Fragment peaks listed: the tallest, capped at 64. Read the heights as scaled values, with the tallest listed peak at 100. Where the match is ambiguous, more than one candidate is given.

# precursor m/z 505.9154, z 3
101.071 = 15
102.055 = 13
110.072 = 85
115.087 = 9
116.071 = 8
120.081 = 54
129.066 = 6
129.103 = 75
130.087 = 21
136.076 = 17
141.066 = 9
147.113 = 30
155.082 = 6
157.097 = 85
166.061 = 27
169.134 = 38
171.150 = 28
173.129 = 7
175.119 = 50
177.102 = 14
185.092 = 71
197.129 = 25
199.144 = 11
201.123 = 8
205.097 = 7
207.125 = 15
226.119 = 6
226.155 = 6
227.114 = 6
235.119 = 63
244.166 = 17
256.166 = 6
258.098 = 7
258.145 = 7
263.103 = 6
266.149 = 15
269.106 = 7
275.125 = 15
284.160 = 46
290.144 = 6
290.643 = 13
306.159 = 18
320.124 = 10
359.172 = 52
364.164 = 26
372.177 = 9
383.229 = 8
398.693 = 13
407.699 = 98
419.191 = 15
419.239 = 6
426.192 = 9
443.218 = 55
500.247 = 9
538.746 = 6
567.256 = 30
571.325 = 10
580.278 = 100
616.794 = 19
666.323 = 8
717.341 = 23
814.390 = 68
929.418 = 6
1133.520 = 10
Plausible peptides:
1) SPVVGFDPHHHMR | near certain, 99%
Mods: none
Fragment assignments: 110.07 imm(H) | 120.08 imm(F) | 157.10 a2+ | 169.13 internal PV-CO | 171.15 internal VV-CO | 175.12 y1+ | 177.10 internal GF-CO | 185.09 b2+ | 197.13 internal PV | 199.14 internal VV | 205.10 internal GF | 207.13 internal PH-CO | 235.12 internal PH | 256.17 a3+ | 263.10 internal FD | 266.15 b3-H2O+ | 269.11 internal HM | 275.13 internal HH | 284.16 b3+ | 290.64 y4++ | 306.16 y2+ | 320.12 internal GFD | 359.17 y5++ | 372.18 internal PHH | 383.23 b4+ | 407.70 y6++ | 419.19 internal VGFD | 426.19 y3-NH3+ | 443.22 y3+ | 538.75 y8++ | 567.26 y9++ | 580.28 y4+ | 616.79 y10++ | 666.32 y11++ | 717.34 y5+ | 814.39 y6+ | 929.42 y7+ | 1133.52 y9+

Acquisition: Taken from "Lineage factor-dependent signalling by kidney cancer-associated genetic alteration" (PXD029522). Sample origin: Homo sapiens. RIME (rapid immunoprecipitation mass spectrometry of endogenous proteins) was used to define the chromatin-associated interactomes of the renal lineage factor PAX8 and the oncogenic factor HIF2A in the metastatic clear cell renal cell carcinoma line 786-M1A. Pull-downs with PAX8 or HIF2A antibodies were compared with rabbit IgG controls, four replicates each. The sample: material: cells; health: clear cell renal cell carcinoma; treatment: anti-PAX8 pull-down. Digestion of the proteins employed trypsin. The mass spectrometer used was Q Exactive, with HCD as the fragmentation method.